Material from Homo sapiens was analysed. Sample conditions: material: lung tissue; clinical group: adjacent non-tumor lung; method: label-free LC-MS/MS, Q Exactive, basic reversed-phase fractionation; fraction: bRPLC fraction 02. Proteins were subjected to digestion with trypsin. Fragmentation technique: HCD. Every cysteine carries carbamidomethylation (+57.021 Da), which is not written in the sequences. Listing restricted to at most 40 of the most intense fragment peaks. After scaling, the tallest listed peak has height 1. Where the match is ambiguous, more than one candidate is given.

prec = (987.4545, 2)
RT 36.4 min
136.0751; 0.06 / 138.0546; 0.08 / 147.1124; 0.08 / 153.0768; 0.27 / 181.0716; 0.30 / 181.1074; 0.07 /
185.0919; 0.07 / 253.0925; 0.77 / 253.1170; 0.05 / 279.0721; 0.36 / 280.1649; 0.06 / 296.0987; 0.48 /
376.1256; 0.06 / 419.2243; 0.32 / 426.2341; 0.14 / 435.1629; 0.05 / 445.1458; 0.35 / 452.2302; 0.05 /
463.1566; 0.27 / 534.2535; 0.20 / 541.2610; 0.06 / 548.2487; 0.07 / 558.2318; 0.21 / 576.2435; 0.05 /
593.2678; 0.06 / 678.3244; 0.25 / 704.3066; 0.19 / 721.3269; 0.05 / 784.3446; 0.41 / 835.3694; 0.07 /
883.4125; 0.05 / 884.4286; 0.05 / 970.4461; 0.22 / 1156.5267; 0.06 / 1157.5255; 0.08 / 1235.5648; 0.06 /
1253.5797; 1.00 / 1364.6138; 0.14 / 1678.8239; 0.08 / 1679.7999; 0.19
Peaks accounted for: 136.08 -> Y immonium, 147.11 -> y1, 153.08 -> a1, 181.07 -> b1, 185.09 -> internal PS, 296.10 -> b2, 419.22 -> y5, 426.23 -> internal PSLQ, 534.25 -> y6, 593.27 -> b5, 704.31 -> b6-NH3, 721.33 -> b6, 784.34 -> y8, 835.37 -> b15²⁺, 883.41 -> y9, 970.45 -> y10, 1156.53 -> y11, 1157.53 -> y11+i, 1235.56 -> y12-H2O, 1253.58 -> y12, 1364.61 -> y13-NH3
Match: (carb)-HDPSLQPWSVSYDGGSAK [0.99]
Elemental formula: C86H124N24O30 | Calculated monoisotopic mass: 1972.8915 Da | Explained intensity: 58% | Bonds covered: 12 of 17 | Species: Homo sapiens | Order not shown by the fragments: P3-L5, S11-Y12, S16-A17